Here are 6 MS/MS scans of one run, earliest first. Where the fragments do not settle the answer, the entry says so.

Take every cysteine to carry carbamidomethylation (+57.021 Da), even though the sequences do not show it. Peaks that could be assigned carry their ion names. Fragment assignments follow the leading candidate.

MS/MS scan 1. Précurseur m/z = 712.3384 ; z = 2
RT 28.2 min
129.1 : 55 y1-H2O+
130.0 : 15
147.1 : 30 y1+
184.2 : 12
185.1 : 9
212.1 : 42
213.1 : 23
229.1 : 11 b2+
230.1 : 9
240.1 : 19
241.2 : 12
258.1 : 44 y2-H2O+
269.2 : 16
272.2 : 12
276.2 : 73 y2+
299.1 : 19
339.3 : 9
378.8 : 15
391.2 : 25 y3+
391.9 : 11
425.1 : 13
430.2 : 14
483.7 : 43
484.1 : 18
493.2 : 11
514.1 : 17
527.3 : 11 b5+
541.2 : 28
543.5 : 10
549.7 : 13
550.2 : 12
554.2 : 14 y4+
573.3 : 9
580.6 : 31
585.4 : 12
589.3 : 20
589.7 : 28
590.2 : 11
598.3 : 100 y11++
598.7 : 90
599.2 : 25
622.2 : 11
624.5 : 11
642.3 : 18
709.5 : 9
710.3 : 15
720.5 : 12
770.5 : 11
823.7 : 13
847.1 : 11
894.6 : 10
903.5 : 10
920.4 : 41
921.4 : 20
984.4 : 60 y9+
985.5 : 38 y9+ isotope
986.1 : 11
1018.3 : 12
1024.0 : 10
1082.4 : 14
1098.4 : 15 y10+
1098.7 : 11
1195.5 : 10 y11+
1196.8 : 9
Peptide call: IDPNSGGTKYN(+0.98)EK (prob. 0.99)
Modifications: deamidation on N11; Precursor error: -0.3 ppm; Cleavages seen: 8 of 12

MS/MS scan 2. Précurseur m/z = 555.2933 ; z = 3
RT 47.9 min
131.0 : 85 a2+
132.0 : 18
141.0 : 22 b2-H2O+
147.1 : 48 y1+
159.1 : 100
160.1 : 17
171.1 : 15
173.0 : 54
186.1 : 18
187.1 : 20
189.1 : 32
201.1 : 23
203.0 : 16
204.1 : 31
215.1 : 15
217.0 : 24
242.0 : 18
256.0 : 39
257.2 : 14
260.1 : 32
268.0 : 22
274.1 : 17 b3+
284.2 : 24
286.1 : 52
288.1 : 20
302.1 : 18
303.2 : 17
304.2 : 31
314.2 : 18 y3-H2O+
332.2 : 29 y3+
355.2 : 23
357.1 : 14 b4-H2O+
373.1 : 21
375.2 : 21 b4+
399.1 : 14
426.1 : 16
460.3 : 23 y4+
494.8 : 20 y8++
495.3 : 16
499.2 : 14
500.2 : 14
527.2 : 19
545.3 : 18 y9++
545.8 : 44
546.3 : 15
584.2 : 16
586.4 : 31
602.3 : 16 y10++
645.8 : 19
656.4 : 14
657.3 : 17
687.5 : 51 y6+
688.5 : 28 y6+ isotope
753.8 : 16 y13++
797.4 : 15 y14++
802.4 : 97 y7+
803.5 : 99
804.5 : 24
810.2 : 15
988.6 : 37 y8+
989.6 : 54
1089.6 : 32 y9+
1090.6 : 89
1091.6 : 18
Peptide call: ASDTSITWN(+0.98)NLKGKK (prob. 0.75); else ASDTSITWNN(+0.98)LKGKK (prob. 0.20)
The site of the modification is ambiguous.

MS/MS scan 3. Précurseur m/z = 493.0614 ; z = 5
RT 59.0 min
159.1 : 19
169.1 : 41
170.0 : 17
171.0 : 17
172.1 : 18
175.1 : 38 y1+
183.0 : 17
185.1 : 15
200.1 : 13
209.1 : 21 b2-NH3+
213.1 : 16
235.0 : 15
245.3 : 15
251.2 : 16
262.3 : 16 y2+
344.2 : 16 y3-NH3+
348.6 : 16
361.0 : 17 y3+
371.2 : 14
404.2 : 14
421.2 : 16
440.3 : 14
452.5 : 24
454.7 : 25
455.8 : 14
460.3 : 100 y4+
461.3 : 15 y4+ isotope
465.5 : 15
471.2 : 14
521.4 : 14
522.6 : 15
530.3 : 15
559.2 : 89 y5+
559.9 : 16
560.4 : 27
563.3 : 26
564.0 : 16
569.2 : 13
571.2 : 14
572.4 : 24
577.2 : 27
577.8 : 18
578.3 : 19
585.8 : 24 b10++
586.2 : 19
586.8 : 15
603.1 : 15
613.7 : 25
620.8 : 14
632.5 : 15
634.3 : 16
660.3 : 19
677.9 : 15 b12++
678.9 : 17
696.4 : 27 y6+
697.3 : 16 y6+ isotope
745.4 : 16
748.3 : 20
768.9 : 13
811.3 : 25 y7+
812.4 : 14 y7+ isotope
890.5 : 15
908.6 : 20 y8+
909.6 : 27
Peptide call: KPVKDFASCHLAQAPN(+0.98)HVVVSR (prob. 0.95)
Modifications: deamidation on N16; Precursor error: +0.4 ppm; Cleavages seen: 10 of 21

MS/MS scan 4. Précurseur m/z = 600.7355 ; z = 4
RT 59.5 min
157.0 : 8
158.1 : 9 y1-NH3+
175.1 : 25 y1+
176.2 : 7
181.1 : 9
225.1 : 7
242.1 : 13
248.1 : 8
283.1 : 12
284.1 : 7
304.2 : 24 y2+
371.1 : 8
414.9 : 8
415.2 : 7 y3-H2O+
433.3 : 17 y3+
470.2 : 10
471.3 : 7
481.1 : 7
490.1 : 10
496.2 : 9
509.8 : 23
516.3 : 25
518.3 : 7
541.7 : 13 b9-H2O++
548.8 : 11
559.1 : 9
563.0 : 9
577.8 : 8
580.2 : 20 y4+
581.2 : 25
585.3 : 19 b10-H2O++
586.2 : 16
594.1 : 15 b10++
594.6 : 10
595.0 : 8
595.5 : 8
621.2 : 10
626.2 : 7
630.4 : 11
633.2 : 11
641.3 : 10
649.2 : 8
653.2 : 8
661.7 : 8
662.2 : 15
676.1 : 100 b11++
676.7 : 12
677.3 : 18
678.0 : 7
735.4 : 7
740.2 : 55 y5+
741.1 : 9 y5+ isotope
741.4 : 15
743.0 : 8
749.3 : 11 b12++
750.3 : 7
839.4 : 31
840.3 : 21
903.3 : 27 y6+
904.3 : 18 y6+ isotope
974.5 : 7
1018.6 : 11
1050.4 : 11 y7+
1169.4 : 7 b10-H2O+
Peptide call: VN(+0.98)HKEEDSCSYFYCM(+15.99)EER (prob. 0.80)

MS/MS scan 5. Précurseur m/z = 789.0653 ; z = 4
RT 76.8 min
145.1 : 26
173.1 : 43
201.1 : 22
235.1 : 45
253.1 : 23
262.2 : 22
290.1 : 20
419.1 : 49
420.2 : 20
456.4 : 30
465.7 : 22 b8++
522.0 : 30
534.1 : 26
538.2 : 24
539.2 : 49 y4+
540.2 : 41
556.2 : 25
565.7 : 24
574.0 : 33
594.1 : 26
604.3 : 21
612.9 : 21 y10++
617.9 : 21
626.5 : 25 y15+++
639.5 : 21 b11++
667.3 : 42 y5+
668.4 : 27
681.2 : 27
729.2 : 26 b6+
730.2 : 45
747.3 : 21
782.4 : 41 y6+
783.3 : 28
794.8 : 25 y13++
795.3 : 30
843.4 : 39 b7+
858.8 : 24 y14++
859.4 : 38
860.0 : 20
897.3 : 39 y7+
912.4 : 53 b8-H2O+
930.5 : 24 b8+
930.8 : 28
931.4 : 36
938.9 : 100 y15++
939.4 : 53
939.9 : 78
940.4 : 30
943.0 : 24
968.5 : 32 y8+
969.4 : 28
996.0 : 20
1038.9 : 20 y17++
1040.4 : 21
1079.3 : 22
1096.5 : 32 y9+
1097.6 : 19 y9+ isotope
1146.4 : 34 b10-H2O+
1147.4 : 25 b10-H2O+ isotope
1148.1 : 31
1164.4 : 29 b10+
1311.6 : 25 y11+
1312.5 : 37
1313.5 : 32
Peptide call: STCHN(+0.98)QNSM(+15.99)SICEEFSQQADDKGCFR (prob. 0.45); else STCHNQN(+0.98)SM(+15.99)SICEEFSQQADDKGCFR (prob. 0.25); else STCHNQ(+0.98)NSM(+15.99)SICEEFSQQADDKGCFR (prob. 0.25)
The site of the modification is ambiguous.
Protein: Pregnancy zone protein (Pzp, Q61838); Protein positions: 275-300

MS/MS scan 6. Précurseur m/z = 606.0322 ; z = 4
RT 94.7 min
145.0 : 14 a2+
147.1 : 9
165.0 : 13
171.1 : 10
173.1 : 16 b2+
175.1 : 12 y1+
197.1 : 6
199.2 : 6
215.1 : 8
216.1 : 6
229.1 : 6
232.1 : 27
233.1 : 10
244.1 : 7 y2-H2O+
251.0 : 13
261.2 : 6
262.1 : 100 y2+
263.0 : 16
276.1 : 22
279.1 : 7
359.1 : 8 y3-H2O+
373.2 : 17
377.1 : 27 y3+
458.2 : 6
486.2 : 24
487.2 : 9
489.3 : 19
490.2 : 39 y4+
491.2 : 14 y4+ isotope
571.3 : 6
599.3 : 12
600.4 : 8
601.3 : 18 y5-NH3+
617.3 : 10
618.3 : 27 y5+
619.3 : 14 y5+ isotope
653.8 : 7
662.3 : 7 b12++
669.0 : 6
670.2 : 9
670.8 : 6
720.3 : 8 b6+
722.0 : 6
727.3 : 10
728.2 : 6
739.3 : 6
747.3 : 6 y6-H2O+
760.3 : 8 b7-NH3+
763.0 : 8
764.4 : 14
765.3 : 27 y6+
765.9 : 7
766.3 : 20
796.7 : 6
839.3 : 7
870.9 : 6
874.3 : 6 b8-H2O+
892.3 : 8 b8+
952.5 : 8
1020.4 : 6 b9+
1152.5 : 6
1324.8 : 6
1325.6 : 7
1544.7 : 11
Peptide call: ATNYNRGDQSTDYGIFQIN(+0.98)SR (prob. 0.98)
Modifications: deamidation on N19; Precursor error: +0.2 ppm; Cleavages seen: 11 of 20; Protein: Lysozyme C-2 (Lyz2, P08905); Protein positions: 60-80

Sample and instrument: Source species: Mus musculus. The digestion used trypsin. MS2 resolution: low (0.5 m/z tolerance).